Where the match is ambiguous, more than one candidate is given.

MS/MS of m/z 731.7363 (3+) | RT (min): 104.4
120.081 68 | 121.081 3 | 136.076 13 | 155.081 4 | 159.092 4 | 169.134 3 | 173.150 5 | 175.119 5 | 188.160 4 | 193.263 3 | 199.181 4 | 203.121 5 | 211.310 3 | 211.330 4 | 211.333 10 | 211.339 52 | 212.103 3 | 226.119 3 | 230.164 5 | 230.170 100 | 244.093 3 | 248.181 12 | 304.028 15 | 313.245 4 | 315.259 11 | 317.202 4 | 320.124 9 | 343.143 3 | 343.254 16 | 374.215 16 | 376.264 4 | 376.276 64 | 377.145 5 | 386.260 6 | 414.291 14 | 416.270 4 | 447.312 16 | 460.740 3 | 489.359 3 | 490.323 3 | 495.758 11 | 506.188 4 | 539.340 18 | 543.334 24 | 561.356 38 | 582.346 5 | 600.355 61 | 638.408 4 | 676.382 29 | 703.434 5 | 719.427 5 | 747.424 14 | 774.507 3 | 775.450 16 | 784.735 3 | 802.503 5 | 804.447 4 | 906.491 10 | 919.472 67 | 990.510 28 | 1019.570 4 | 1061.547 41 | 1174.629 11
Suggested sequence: (+229.16)-IAEGFGDAALIMVDNAK(+229.16) [99%]
Molecular formula: C92[13C]8H163N21[15N]2O29S
Calculated mass: 2192.1917 Da
Matched intensity: 72%
Cleavages seen: 16 of 16
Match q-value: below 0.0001
Measured neutral mass: 2192.187 Da
What each peak is: [(376.28, "y1"), (447.31, "y2"), (561.36, "y3"), (676.38, "y4"), (775.45, "y5"), (906.49, "y6"), (1019.57, "y7"), (343.25, "b1"), (414.29, "b2"), (543.33, "b3"), (600.36, "b4"), (747.42, "b5"), (804.45, "b6"), (919.47, "b7"), (990.51, "b8"), (1061.55, "b9"), (1174.63, "b10"), (582.35, "b4-H2O"), (315.26, "a1"), (719.43, "a5"), (244.09, "int GDA"), (320.12, "int FGD"), (377.15, "int GFGD"), (120.08, "imm. F"), (230.17, "tag ion")]

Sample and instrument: The sample under study is from Mus musculus. The sample: material: liver. Enzyme used for proteolysis: trypsin. The instrument used was Q Exactive HF.